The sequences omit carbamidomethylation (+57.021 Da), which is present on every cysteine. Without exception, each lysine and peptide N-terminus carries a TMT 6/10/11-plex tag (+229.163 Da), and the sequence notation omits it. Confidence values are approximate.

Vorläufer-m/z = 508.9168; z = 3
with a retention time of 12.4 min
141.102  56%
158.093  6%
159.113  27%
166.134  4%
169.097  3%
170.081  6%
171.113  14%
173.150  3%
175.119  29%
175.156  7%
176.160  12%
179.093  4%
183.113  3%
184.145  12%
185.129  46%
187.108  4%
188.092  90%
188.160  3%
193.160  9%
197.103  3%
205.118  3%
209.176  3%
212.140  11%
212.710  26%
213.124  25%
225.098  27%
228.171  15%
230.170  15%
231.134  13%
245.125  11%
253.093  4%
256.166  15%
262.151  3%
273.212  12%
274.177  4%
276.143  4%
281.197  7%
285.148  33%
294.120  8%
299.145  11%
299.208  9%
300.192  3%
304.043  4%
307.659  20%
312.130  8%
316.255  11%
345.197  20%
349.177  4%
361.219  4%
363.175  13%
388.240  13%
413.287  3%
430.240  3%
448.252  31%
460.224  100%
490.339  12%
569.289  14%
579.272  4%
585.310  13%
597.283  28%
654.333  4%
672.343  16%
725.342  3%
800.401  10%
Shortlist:
* DDHQQSHSVSR (0.99)
Calculated monoisotopic mass: 1523.7280 Da
Intensity explained: 38%
Bond coverage: 10 of 10
Source protein: Protein transport protein Sec16B (Sec16b, Q91XT4)
Taxon: Mus musculus
Precursor neutral mass: 1523.729 Da
Residues whose order the peaks leave open: none
Peak annotations: 175.12 y1 +R, 262.15 y2 +S, 361.22 y3 +V, 448.25 y4 +S, 585.31 y5 +H, 672.34 y6 +S, 800.40 y7 +Q, 345.20 b1 +D, 460.22 b2 +D, 597.28 b3 +H, 299.15 b3^2, 725.34 b4 +Q, 363.18 b4^2, 158.09 y1-NH3, 245.13 y2-NH3, 430.24 y4-H2O, 654.33 y6-H2O, 579.27 b3-H2O, 569.29 a3, 294.12 SHS-H2O internal, 312.13 SHS internal, 230.17 tag ion

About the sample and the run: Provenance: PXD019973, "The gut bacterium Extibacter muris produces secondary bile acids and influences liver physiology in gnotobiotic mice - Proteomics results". Sample organism: Mus musculus. The sample: material: liver. Peptides were generated by digestion with trypsin. Instrument = Q Exactive HF.